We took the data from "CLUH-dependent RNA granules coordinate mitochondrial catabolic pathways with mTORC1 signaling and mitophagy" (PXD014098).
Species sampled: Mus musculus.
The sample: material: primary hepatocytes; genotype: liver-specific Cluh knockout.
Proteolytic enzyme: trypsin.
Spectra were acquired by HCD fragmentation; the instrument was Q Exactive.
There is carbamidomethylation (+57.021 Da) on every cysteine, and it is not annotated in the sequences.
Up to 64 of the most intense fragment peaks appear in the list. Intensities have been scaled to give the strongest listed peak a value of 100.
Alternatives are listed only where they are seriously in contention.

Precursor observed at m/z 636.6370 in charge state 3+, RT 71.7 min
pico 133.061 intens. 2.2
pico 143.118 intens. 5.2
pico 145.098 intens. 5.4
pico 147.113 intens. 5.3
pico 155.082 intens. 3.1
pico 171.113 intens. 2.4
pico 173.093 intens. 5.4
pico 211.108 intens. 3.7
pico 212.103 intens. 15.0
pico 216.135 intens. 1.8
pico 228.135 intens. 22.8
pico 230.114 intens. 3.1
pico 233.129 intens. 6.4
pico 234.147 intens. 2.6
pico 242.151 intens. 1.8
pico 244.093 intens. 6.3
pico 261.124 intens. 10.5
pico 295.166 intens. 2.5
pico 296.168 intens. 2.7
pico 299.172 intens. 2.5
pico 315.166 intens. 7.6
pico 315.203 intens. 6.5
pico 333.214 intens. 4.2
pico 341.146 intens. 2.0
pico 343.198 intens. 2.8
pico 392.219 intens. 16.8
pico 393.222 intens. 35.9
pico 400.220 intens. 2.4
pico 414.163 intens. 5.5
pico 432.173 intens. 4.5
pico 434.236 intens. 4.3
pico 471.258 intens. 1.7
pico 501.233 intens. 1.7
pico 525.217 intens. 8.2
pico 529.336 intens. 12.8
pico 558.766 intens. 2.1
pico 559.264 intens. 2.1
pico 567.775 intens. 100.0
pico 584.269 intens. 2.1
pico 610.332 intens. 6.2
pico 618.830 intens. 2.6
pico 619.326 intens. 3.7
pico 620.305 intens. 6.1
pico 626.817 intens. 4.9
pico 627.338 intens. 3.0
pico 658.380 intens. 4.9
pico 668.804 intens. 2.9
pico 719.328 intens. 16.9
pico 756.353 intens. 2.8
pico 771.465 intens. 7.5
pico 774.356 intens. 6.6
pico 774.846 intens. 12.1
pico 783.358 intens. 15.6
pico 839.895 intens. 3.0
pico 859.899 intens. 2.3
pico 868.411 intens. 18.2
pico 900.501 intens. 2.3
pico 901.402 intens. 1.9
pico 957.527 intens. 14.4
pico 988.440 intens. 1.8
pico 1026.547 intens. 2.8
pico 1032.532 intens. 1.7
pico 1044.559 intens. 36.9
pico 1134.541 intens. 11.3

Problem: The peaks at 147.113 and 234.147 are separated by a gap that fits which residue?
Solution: Peak-to-peak difference 87.034; matches serine (S), residue mass 87.032.

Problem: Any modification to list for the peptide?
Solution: Negative.

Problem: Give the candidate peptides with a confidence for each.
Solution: ATGLQTSDPRLQDCMSK
Conf.: 0.99

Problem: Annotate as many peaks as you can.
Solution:
ion	m/z
y9++	567.775
y15++	868.411
y12++	719.328
y13++	783.358
b3-H2O	212.103
y13-NH3++	774.846
y9	1134.541
y4	525.217
a4	315.203
QD internal	244.093
PRLQD internal	610.332
b2	173.093
a2	145.098
y1	147.113
GL-CO internal	143.118
QTSD internal	432.173
b2-H2O	155.082
b3	230.114
y14++	839.895
y11++	668.804
b4	343.198
b8-H2O	756.353
y2	234.147
GLQ internal	299.172
GL internal	171.113
TGLQ internal	400.220
y15-NH3++	859.899
y9-NH3++	559.264
y9-H2O++	558.766
y2-H2O	216.135
LQ internal	242.151
b5	471.258

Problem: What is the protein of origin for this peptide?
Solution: Glutaminase liver isoform, mitochondrial (Gls2, Q571F8), residues 98 to 114.

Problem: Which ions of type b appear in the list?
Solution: b2, b3, b4 and b5.

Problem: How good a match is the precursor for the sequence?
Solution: The computed m/z is 636.6365; the error is therefore +0.8 ppm.

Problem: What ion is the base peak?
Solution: Assignment for m/z 567.775: y9++, i.e. the last 9 residues (PRLQDCMSK), charge 2+.